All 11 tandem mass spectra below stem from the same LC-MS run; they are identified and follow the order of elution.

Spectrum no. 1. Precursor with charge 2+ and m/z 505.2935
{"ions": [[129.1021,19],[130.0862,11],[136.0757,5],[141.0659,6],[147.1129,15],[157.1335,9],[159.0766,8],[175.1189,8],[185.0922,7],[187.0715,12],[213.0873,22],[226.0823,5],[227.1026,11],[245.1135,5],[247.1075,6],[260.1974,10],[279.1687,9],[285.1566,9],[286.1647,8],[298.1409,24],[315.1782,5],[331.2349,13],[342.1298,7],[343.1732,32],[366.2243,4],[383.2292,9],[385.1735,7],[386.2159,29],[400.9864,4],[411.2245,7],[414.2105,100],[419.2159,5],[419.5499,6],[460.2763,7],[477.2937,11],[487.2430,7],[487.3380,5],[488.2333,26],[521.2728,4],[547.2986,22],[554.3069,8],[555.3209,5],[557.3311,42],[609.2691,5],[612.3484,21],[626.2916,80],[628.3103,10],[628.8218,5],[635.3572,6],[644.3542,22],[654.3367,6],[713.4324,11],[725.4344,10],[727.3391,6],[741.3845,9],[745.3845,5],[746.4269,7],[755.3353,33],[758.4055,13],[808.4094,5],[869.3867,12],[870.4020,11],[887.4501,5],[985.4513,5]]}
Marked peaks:
m/z 129.10: a2
m/z 130.09: y1-NH3
m/z 147.11: y1
m/z 285.16: b3
m/z 555.32: y5
m/z 612.35: y6
m/z 725.43: y7
Matches:
1. VGQIGGITHK | 90%
Bonds covered: 4 of 9; Organism: Mycobacterium tuberculosis; Order not fixed by the main ion series: V1-Q3, G6-H9
Further peaks fit a co-eluting peptide: RGEAPDENSPEAIK, charge 3, m/z 504.91; its peaks: y2 260.20, y3 331.23, b3 343.17, b4 414.21, y4 460.28, y5 557.33, b6 626.29, b7 755.34, y7 758.41, y8 887.45

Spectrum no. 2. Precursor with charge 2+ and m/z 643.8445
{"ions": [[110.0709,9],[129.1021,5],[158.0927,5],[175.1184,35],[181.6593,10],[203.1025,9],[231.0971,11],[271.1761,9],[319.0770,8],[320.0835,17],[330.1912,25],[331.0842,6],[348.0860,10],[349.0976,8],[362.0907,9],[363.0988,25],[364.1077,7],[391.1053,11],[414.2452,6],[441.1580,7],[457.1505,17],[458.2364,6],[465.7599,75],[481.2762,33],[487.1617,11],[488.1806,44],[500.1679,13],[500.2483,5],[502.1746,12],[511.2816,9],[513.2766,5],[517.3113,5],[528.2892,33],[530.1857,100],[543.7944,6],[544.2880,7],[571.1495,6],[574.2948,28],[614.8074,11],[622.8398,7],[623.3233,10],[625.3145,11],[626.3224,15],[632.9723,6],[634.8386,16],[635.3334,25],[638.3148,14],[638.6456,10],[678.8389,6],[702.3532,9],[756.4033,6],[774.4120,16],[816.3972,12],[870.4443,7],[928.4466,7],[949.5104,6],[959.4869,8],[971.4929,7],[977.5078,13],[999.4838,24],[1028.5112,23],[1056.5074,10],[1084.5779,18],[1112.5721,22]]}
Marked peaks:
m/z 158.09: y1-NH3
m/z 175.12: y1
m/z 271.18: y2-NH3
m/z 465.76: y8 2+
m/z 500.25: b10 2+
m/z 513.28: b5
m/z 517.31: y5
m/z 634.84: precursor-H2O 2+
m/z 635.33: precursor-NH3 2+
m/z 756.40: y7-H2O
m/z 774.41: y7
m/z 928.45: b9
m/z 971.49: a10
m/z 999.48: b10
m/z 1028.51: y9-NH3
m/z 1084.58: a11
m/z 1112.57: b11
Matches:
1. GAIDREQSAAIR | 99%
Bonds covered: 6 of 11; Organism: Mycobacterium tuberculosis; Order not fixed by the main ion series: G1-D4, E6-Q7, S8-A9

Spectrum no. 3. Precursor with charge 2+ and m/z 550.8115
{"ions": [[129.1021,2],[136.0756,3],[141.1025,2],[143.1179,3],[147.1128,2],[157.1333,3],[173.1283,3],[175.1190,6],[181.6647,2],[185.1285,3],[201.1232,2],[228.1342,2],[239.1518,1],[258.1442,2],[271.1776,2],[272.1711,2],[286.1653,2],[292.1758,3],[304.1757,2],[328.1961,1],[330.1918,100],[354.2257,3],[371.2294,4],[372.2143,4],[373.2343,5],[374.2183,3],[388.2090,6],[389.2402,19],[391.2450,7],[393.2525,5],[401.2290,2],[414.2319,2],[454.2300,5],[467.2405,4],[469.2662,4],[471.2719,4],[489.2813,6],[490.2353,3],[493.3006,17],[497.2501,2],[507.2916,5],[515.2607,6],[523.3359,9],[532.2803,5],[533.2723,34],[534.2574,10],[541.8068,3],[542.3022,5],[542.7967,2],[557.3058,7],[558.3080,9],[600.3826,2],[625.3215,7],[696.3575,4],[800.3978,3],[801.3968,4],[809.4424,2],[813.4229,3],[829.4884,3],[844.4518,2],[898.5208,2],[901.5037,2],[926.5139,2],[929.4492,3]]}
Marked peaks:
m/z 175.12: y1
m/z 271.18: y2-NH3
m/z 328.20: y3-NH3
m/z 493.30: y9 2+
m/z 541.81: precursor-H2O 2+
m/z 542.30: precursor-NH3 2+
m/z 600.38: y6
m/z 813.42: b8
m/z 829.49: y8
m/z 926.51: b9
Matches:
1. DRTQAIAGLR | 90%
Bonds covered: 5 of 9; Organism: Mycobacterium tuberculosis; Order not fixed by the main ion series: T3-Q4, A5-G8

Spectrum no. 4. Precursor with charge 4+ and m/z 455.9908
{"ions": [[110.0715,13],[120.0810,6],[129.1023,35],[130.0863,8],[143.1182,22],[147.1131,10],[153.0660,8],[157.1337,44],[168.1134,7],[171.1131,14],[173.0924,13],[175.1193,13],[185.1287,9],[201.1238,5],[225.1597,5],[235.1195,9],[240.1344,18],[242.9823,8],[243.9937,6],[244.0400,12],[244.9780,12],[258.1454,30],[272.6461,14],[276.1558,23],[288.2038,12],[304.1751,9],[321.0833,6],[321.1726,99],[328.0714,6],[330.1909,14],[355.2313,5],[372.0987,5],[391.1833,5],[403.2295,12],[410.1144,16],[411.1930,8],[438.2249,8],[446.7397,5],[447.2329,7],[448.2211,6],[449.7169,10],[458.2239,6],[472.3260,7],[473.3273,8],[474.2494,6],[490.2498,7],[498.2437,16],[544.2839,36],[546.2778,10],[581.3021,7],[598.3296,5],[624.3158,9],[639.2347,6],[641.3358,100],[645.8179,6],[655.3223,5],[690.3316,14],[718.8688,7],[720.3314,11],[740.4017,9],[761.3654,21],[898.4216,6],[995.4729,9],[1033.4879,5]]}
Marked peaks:
m/z 110.07: immonium H
m/z 129.10: y1-H2O
m/z 130.09: y1-NH3
m/z 147.11: y1
m/z 157.13: a2
m/z 185.13: b2
m/z 258.15: y2-H2O
m/z 276.16: y2
m/z 391.18: y3
m/z 449.72: y8 2+
m/z 458.22: int AEKE
m/z 490.25: y4
m/z 498.24: y9 2+
m/z 546.28: y15 3+
m/z 581.30: y11-H2O 2+
m/z 645.82: y12-H2O 2+
m/z 690.33: y6
m/z 718.87: y13 2+
m/z 761.37: y7
m/z 898.42: y8
m/z 995.47: y9
Matches:
1. ALAEKEIAPHAAEVDEK | 99%
Bonds covered: 10 of 16; Organism: Mycobacterium tuberculosis; Order not fixed by the main ion series: A1-L2, A3-E4, K5-A8, A12-E13

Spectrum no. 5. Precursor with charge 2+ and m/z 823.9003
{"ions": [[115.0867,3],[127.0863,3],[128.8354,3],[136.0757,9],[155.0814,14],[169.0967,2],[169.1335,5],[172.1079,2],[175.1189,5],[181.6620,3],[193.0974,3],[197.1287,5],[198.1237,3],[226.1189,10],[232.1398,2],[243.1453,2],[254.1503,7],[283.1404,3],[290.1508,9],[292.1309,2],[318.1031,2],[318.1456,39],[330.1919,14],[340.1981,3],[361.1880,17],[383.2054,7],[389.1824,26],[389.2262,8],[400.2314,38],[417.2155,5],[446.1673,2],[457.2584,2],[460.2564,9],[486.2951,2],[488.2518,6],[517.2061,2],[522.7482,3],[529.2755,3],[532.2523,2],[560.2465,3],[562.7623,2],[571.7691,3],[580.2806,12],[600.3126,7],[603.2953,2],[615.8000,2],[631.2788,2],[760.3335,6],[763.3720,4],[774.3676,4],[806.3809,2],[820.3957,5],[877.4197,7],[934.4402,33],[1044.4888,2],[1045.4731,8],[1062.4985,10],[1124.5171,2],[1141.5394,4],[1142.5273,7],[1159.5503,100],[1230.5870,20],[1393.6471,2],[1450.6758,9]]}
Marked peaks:
m/z 127.09: int PG-CO
m/z 136.08: immonium Y
m/z 155.08: int PG
m/z 169.10: int AP
m/z 169.13: a2
m/z 175.12: y1
m/z 197.13: b2
m/z 198.12: int PQ-CO
m/z 226.12: int PQ
m/z 232.14: y2
m/z 254.15: b3
m/z 283.14: int PQG
m/z 292.13: int GYA
m/z 318.15: int PGY
m/z 383.21: y4-NH3
m/z 389.18: int PGYA
m/z 400.23: y4
m/z 417.22: b4
m/z 460.26: a5
m/z 488.25: b5
m/z 522.75: y11-H2O 2+
m/z 529.28: y5
m/z 560.25: int PQGGGY
m/z 571.77: y12-NH3 2+
m/z 580.28: y12 2+
m/z 600.31: y6
m/z 615.80: y13 2+
m/z 763.37: y7
m/z 774.37: y16 2+
m/z 820.40: y8
m/z 877.42: y9
m/z 934.44: y10
m/z 1044.49: y11-H2O
m/z 1045.47: y11-NH3
m/z 1062.50: y11
m/z 1141.54: y12-H2O
m/z 1142.53: y12-NH3
m/z 1159.55: y12
m/z 1230.59: y13
m/z 1393.65: y14
m/z 1450.68: y15
Matches:
1. VPGYAPQGGGYAEPAGR | 99%
Bonds covered: 15 of 16; Organism: Mycobacterium tuberculosis; Order not fixed by the main ion series: P14-A15

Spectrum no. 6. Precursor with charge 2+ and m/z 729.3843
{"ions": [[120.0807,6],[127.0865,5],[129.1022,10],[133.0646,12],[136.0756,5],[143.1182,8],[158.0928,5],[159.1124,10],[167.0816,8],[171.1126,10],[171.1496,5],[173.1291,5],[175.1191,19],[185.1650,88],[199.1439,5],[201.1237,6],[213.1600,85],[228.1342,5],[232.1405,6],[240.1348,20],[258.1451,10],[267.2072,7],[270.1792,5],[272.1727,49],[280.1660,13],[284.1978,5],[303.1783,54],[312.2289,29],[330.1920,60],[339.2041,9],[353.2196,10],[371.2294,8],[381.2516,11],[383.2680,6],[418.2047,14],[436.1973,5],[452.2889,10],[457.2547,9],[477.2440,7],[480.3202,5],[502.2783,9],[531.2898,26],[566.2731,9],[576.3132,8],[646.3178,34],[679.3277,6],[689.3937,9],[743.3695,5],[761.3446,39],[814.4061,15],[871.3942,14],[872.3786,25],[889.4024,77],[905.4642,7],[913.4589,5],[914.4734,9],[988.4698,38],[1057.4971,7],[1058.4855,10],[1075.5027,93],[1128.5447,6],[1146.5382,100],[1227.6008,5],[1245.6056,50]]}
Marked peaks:
m/z 143.12: int VA-CO
m/z 158.09: y1-NH3
m/z 171.11: int VA
m/z 171.15: int VV-CO
m/z 175.12: y1
m/z 185.17: a2
m/z 199.14: int VV
m/z 213.16: b2
m/z 228.13: int VQ
m/z 232.14: y2
m/z 240.13: int VAS-H2O
m/z 258.15: int VAS
m/z 270.18: int VVA
m/z 303.18: y3
m/z 312.23: b3
m/z 383.27: b4
m/z 418.20: y4
m/z 436.20: y8-H2O 2+
m/z 452.29: b5-H2O
m/z 531.29: y5
m/z 646.32: y6
m/z 761.34: y7
m/z 871.39: y8-H2O
m/z 872.38: y8-NH3
m/z 889.40: y8
m/z 988.47: y9
m/z 1057.50: y10-H2O
m/z 1058.49: y10-NH3
m/z 1075.50: y10
m/z 1146.54: y11
m/z 1227.60: y12-H2O
m/z 1245.61: y12
Matches:
1. LVVASVQDDIDAGR | 99%
Bonds covered: 12 of 13; Organism: Mycobacterium tuberculosis; Order not fixed by the main ion series: L1-V2

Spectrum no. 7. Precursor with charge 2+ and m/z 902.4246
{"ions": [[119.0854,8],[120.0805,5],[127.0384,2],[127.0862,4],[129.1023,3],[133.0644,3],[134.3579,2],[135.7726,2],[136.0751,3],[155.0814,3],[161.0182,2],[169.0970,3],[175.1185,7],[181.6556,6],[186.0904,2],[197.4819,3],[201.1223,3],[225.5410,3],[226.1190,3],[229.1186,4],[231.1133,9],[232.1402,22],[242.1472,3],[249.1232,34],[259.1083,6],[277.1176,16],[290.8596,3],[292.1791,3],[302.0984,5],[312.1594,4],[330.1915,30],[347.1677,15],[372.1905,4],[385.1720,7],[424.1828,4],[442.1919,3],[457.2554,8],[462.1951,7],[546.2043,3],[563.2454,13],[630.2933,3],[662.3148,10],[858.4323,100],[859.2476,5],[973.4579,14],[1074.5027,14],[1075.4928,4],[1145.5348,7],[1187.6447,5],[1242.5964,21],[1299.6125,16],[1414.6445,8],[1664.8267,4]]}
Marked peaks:
m/z 120.08: immonium F
m/z 127.09: int GP-CO
m/z 155.08: int GP
m/z 169.10: int PA
m/z 175.12: y1
m/z 201.12: int VT
m/z 226.12: int GPA
m/z 229.12: int ID
m/z 232.14: y2
m/z 249.12: a2
m/z 259.11: b2-H2O
m/z 277.12: b2
m/z 347.17: y3
m/z 372.19: b3-H2O
m/z 385.17: int PATD
m/z 462.20: y4
m/z 563.25: y5
m/z 662.31: y6
m/z 858.43: y8
m/z 973.46: y9
m/z 1074.50: y10
m/z 1145.53: y11
m/z 1242.60: y12
m/z 1299.61: y13
m/z 1414.64: y14
Matches:
1. EFIDGPATDPVVTDDGR | 99%
Bonds covered: 14 of 16; Organism: Mycobacterium tuberculosis; Order not fixed by the main ion series: E1-F2, P10-V11

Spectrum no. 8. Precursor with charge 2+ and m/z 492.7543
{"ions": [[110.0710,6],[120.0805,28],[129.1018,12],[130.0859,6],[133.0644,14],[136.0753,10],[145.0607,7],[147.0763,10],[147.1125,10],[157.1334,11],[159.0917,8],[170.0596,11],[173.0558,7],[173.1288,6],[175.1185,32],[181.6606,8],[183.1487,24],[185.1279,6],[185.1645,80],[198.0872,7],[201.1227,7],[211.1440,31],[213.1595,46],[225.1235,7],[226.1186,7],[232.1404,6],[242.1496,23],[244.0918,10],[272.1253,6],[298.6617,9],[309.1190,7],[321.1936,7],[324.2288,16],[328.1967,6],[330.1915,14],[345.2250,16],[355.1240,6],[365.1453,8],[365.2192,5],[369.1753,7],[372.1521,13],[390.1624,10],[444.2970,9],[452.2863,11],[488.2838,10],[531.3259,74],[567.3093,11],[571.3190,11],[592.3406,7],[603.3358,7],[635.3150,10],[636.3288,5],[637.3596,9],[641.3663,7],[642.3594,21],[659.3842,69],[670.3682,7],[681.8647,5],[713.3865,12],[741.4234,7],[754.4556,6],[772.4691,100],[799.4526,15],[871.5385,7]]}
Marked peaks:
m/z 145.06: a2
m/z 147.08: y2
m/z 173.06: b2
m/z 244.09: y3-H2O
m/z 272.13: b3
m/z 369.18: b4
m/z 372.15: y4-H2O
m/z 390.16: y4
m/z 713.39: y7
Matches:
1. DGVPLLQDGA | 90%
Bonds covered: 5 of 9; Organism: Mycobacterium tuberculosis; Order not fixed by the main ion series: D1-G2, Q7-D8, G9-A10
Further peaks fit a co-eluting peptide: LVIQSVLGR, charge 2, m/z 492.81; its peaks: y1 175.12, b2 213.16, y2 232.14, y3 345.23, y5 531.33, y6 659.38, y7 772.47, y8 871.54

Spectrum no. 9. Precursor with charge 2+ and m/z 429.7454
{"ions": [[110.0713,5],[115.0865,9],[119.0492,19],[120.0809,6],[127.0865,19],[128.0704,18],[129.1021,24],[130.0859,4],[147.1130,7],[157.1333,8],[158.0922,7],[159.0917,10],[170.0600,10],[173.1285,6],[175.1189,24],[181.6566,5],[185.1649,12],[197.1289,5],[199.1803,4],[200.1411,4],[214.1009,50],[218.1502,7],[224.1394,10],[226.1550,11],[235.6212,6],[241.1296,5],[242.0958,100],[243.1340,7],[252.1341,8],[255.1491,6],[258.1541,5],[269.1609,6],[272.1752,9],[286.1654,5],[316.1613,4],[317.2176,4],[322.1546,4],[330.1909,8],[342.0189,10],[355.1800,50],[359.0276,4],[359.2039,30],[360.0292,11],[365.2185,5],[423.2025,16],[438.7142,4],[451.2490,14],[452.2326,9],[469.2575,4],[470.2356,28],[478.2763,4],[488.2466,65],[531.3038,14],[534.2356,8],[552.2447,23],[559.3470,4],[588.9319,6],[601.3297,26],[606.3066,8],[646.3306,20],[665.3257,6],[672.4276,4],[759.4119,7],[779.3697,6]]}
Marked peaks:
m/z 158.09: y1-NH3
m/z 159.09: immonium W
m/z 175.12: y1
m/z 185.16: a2
m/z 531.30: y4
m/z 646.33: y5
m/z 759.41: y6
Matches:
1. VLDWLGR | 90%
Bonds covered: 4 of 6; Order not fixed by the main ion series: W4-G6

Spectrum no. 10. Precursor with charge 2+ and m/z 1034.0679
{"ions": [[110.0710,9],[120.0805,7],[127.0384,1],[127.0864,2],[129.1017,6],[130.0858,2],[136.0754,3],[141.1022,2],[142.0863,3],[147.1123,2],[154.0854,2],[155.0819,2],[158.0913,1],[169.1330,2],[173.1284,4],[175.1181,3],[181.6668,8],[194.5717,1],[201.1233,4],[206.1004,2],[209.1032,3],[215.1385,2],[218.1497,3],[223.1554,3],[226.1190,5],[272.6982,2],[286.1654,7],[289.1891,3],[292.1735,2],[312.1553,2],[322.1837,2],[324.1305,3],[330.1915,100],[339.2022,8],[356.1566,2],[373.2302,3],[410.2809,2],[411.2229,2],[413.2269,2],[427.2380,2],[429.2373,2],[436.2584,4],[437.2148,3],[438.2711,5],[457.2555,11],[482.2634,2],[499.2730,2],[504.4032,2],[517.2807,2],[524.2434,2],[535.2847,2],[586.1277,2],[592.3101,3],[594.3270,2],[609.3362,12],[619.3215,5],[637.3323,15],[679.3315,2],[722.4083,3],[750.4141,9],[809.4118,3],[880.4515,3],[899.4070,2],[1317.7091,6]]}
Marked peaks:
m/z 110.07: immonium H
m/z 120.08: immonium F
m/z 129.10: y1-H2O
m/z 130.09: y1-NH3
m/z 147.11: y1
m/z 173.13: a2
m/z 201.12: b2
m/z 218.15: y2
m/z 289.19: y3
m/z 324.13: int DAH
m/z 339.20: int IPQ
m/z 411.22: b4-H2O
m/z 429.24: b4
m/z 436.26: y4
m/z 437.21: int LDAH
m/z 438.27: int PQLV
m/z 482.26: b5-H2O
m/z 594.33: y6
m/z 609.34: a6
m/z 619.32: b6-H2O
m/z 637.33: b6
m/z 750.41: b7
m/z 809.41: y8
m/z 880.45: y9
m/z 1317.71: y13
Matches:
1. SLLDAHIPQLVASQSAFAAK | 99%
Bonds covered: 11 of 19; Organism: Mycobacterium tuberculosis; Order not fixed by the main ion series: S1-L2, L3-D4, A5-H6, P8-V11, S13-Q14, S15-A16

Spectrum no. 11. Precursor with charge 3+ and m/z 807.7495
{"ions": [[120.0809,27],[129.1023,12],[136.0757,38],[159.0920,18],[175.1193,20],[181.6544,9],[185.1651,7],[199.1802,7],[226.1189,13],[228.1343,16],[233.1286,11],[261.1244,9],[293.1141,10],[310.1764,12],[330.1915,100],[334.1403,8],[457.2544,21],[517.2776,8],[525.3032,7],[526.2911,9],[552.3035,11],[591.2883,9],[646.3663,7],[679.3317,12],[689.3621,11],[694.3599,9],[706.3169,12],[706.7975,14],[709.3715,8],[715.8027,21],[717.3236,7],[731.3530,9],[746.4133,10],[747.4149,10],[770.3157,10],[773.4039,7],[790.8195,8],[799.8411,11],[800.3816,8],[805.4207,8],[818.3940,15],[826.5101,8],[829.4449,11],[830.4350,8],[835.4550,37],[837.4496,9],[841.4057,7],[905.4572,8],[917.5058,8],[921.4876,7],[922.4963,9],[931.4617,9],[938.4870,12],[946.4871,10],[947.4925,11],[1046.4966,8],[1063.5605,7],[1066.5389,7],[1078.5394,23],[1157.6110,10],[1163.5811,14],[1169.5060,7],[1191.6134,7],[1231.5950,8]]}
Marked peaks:
m/z 129.10: y1-H2O
m/z 136.08: immonium Y
m/z 159.09: immonium W
m/z 226.12: int PAG
m/z 228.13: b2
m/z 310.18: y2
m/z 525.30: int PAGTVV
m/z 552.30: y4
m/z 835.46: y7
m/z 921.49: b9-NH3
m/z 946.49: y8-NH3
m/z 947.49: y8-NH3 isotope
m/z 1078.54: y9
m/z 1191.61: y10
Matches:
1. LNWPAGTVVYEIDQPSVLEYK | 90%
Bonds covered: 6 of 20; Organism: Mycobacterium tuberculosis; Order not fixed by the main ion series: L1-N2, W3-E11, D13-Q14, P15-V17, L18-E19, Y20-K21

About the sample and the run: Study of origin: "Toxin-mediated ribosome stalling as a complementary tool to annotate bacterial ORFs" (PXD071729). Species sampled: Mycobacterium tuberculosis H37Rv. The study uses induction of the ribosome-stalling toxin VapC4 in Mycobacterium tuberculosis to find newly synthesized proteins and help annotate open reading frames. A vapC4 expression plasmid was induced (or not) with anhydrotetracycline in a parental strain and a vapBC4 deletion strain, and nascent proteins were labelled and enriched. Proteins were subjected to digestion with trypsin. Mass spectrometer: Orbitrap Eclipse.